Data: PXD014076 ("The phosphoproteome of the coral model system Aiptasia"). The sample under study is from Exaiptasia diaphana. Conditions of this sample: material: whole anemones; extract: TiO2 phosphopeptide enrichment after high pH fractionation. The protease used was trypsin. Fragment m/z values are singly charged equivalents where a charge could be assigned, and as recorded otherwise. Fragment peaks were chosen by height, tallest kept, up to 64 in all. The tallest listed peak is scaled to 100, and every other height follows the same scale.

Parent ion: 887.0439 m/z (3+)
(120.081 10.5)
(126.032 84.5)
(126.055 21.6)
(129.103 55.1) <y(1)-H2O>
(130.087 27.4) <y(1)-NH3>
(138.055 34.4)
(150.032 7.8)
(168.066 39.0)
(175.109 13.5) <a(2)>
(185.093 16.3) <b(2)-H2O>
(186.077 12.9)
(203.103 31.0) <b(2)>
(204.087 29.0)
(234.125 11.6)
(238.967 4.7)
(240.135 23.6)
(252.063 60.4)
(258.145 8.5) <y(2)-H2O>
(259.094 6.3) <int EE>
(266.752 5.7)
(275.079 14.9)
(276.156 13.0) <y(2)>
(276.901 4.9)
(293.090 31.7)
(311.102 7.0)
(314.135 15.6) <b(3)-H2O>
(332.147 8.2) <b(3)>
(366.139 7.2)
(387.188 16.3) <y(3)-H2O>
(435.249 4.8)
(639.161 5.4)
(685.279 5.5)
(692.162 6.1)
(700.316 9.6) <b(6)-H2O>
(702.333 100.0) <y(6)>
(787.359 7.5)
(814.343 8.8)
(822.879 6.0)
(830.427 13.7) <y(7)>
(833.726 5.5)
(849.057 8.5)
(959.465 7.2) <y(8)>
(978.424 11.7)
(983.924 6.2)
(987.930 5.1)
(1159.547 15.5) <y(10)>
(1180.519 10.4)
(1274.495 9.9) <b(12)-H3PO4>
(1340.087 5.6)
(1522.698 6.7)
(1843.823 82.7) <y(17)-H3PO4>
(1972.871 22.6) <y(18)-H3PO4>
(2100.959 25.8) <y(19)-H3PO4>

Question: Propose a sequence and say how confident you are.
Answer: TTEEKEGEGES[Phospho]DKAEEKPAEEEK
Assignment confidence: 0.98

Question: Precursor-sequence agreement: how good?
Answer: Expected m/z 887.0429; deviation +1.1 ppm.

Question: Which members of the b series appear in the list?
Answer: b2 and b3.

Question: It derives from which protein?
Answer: Failed axon connections protein (A0A913XQ18), residues 322 to 344.